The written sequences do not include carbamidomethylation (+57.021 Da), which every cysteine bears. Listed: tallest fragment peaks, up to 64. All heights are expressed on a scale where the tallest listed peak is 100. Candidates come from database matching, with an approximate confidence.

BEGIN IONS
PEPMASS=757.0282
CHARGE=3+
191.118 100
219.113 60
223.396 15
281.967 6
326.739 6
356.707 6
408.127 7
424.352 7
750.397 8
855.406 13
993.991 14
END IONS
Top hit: AFLDIYHTHEEYSVNM[Oxidation]RK, toss-up, 60%
Measured neutral mass: 2268.063 Da
Marked peaks: 191.118 = a(2), 219.113 = b(2), 750.397 = y(6), 855.406 = y(13)++

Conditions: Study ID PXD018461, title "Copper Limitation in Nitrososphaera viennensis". The specimen is from Nitrososphaera viennensis EN76. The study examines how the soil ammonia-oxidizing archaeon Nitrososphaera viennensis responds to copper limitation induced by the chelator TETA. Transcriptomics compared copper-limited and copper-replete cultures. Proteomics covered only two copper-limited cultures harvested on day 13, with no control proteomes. Sample details: strain: EN76; material: cells; treatment: copper limitation (TETA chelator); time: 13 days; extract: TRIzol protein extract. Protease: trypsin. These spectra were measured on Q Exactive Plus. The software merged each recognised isotope cluster into one peak at charge 1.